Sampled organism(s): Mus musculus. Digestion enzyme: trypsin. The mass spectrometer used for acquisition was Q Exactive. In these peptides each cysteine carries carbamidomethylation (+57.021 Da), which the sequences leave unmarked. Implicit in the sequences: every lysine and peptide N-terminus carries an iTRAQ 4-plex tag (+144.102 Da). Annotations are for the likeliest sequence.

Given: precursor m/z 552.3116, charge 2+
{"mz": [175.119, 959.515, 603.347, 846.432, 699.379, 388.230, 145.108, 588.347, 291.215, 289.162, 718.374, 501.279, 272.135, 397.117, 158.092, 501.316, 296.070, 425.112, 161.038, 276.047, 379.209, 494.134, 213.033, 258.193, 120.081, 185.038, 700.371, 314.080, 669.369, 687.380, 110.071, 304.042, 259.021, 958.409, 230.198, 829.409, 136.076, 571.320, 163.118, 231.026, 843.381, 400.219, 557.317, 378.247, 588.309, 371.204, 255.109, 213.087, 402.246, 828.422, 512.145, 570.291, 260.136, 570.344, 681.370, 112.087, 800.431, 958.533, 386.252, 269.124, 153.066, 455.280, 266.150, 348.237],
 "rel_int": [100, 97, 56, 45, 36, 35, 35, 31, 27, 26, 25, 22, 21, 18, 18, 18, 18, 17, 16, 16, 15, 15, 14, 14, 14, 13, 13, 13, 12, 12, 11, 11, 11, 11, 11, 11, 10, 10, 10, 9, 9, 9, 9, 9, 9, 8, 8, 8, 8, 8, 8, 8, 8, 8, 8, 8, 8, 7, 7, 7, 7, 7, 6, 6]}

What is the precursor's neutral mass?
Computed: 1102.609 Da. Method: (m/z − 1.00728) × 2.

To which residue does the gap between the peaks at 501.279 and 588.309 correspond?
It works out to 87.030, which fits serine (S) (residue mass 87.032).

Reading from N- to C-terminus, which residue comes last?
R, that is, arginine.

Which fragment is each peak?
ion	m/z
y1	175.119
y5	603.347
y6	718.374
y7	846.432
b1	258.193
b2	386.252
b3	501.279
b4	588.309
b5	687.380
y1-NH3	158.092
y3-NH3	400.219
y7-H2O	828.422
y7-NH3	829.409
b5-H2O	669.369
a1	230.198
imm. R-NH3	112.087
intact tag	145.108

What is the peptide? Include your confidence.
LQDSVLER (almost certain, 99%)

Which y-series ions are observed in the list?
y1, y5, y6 and y7.

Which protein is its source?
Golgi phosphoprotein 3-like (Golph3l, Q8R088), residues 203 to 210.

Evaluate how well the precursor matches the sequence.
The mass error is -1.6 ppm, as the calculated m/z is 552.3125.